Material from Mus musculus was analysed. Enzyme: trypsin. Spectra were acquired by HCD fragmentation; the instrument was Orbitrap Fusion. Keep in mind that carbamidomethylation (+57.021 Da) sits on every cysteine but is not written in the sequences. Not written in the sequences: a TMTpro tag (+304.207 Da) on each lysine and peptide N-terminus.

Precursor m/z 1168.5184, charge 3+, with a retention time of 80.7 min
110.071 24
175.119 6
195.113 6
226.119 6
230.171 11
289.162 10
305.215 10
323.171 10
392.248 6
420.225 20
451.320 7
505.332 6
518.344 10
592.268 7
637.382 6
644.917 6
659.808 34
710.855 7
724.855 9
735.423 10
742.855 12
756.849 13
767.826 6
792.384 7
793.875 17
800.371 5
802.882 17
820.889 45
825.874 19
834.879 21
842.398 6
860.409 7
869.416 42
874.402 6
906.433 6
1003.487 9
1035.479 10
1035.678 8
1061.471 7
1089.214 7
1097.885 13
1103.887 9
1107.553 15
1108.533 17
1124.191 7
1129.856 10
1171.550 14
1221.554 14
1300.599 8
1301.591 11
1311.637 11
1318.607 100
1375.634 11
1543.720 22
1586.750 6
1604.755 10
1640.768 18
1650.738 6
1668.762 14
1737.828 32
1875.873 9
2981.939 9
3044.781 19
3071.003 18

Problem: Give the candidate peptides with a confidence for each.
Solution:
1) SLTEM(+15.99)SSDFGHSS(+79.97)PPPQPPSMNSLSSENR (confidence 0.98)

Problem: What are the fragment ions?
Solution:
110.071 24 H immonium
175.119 6 y1
195.113 6 int. PP
226.119 6 int. PQ
230.171 11 ?
289.162 10 y2
305.215 10 tag ion
323.171 10 int. PPQ
392.248 6 b1
420.225 20 int. PPPQ
451.320 7 ?
505.332 6 b2
518.344 10 ?
592.268 7 y5
637.382 6 ?
644.917 6 ?
659.808 34 y12^2+
710.855 7 ?
724.855 9 ?
735.423 10 b4
742.855 12 ?
756.849 13 b11^2+
767.826 6 ?
792.384 7 y7
793.875 17 ?
800.371 5 b12^2+
802.882 17 ?
820.889 45 y15^2+
825.874 19 ?
834.879 21 b13-H3PO4^2+
842.398 6 ?
860.409 7 y16-H2O^2+
869.416 42 y16^2+
874.402 6 ?
906.433 6 y8
1003.487 9 ?
1035.479 10 ?
1035.678 8 ?
1061.471 7 ?
1089.214 7 ?
1097.885 13 ?
1103.887 9 ?
1107.553 15 b8-CH4SO
1108.533 17 ?
1124.191 7 ?
1129.856 10 ?
1171.550 14 b8
1221.554 14 y11
1300.599 8 b9-H2O
1301.591 11 y12-NH3
1311.637 11 b10-CH4SO
1318.607 100 b9
1375.634 11 b10
1543.720 22 y14
1586.750 6 ?
1604.755 10 ?
1640.768 18 y15
1650.738 6 ?
1668.762 14 b13-H3PO4
1737.828 32 y16
1875.873 9 ?
2981.939 9 ?
3044.781 19 ?
3071.003 18 ?